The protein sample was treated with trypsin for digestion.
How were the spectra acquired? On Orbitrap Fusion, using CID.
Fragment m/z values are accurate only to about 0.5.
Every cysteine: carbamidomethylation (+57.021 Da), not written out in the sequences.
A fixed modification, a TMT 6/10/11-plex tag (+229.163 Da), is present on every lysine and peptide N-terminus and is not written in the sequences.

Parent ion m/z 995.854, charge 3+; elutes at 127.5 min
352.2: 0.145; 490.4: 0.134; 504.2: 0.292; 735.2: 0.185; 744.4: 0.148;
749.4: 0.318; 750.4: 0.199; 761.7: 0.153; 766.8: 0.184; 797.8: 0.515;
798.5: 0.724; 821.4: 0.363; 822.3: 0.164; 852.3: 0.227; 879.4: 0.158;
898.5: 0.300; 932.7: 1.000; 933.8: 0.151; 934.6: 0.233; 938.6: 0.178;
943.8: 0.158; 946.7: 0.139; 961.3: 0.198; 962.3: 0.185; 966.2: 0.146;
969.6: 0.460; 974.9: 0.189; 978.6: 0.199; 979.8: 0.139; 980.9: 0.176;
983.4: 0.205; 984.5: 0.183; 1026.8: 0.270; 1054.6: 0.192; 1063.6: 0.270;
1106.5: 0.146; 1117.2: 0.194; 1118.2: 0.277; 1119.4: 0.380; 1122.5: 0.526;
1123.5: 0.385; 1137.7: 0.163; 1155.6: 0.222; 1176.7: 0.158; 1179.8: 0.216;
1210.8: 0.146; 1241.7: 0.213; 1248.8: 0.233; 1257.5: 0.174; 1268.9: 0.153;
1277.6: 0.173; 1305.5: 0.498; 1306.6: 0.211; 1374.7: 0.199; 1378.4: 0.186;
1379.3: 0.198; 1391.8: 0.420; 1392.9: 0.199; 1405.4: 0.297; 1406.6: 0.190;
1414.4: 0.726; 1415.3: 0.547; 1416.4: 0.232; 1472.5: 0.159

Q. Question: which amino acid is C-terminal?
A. Residue: lysine (K).

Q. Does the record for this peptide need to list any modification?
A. No modifications to list.

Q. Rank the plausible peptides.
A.
1) FLGSDEEDKDSLQELSTEQK, high

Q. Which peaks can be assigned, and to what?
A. {"y12++": 932.7, "b8": 1122.5, "b10++": 797.8, "y19++ or b19++": 1305.5, "y10": 1391.8, "b8 13C": 1123.5, "y15++": 1119.4, "y5": 821.4, "b5": 749.4, "y2 or b7++": 504.2, "b14++": 1026.8, "y7": 1063.6, "y18++": 1248.8, "y6": 934.6, "b18++": 1241.7, "y10 13C": 1392.9, "b5 13C": 750.4, "y14++": 1054.6, "y5 13C": 822.3, "y16++": 1176.7, "b2": 490.4}